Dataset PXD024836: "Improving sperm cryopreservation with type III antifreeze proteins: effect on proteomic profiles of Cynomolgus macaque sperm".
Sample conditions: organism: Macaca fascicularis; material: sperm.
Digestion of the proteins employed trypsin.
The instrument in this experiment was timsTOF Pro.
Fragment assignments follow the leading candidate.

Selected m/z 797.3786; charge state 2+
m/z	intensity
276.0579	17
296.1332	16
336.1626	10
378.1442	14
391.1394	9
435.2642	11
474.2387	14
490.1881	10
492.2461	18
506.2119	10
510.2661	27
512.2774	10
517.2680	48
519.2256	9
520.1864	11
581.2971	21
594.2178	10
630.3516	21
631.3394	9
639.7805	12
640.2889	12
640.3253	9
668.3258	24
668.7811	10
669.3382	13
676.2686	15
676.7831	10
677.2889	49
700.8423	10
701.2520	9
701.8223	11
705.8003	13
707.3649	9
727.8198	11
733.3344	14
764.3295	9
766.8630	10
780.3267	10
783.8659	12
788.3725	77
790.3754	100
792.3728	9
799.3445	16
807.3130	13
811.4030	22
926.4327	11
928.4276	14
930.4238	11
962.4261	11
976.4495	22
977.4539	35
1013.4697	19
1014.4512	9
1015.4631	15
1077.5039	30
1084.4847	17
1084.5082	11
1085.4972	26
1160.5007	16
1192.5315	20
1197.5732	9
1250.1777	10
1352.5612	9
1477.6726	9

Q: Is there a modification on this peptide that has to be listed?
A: No, there is none to report.

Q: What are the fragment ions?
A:
m/z 788.3725: parent-H2O^2
m/z 510.2661: b_5
m/z 668.3258: b_7
m/z 811.4030: y_6
m/z 581.2971: b_6
m/z 1013.4697: y_8
m/z 492.2461: b_5-H2O
m/z 296.1332: b_3
m/z 701.8223: b_13-NH3^2
m/z 926.4327: y_7
m/z 1084.5082: y_9
m/z 435.2642: y_3
m/z 930.4238: b_9
m/z 1197.5732: y_10

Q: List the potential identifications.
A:
1. HGTTLASDFNDFIR (prob. 0.99)

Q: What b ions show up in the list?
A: b3, b5, b6, b7 and b9.

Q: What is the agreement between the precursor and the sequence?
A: Calculated m/z 797.3864 implies an error of -9.8 ppm.

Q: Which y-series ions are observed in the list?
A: y3, y6, y7, y8, y9 and y10.

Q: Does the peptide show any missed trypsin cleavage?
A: Zero.